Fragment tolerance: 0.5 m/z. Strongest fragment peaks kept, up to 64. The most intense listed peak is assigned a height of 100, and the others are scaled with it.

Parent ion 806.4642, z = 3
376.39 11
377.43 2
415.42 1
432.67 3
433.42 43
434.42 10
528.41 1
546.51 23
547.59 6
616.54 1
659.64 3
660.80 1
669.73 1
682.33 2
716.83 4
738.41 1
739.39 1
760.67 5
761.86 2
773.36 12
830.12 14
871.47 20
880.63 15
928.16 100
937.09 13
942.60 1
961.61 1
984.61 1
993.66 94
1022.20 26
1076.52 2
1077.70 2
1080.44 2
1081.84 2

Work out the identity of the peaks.
433.42 = y2 | 546.51 = y3 | 773.36 = b11^2 | 376.39 = y1 | 434.42 = y2 M+1 | 547.59 = y3 M+1 | 760.67 = y5 | 716.83 = b10^2 | 659.64 = y4 | 1076.52 = b7 | 761.86 = y5 M+1 | 1077.70 = b7 M+1 | 377.43 = y1 M+1 | 660.80 = y4 M+1

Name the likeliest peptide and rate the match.
[TMT6plex]-IC[Carbamidomethyl]LPTFDPEELITLIGK[TMT6plex]
ID confidence: secure

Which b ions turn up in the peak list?
b7, b10 and b11.

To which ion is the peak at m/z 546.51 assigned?
The m/z 546.51 peak is y3, meaning the last 3 residues (IGK), charge 1+.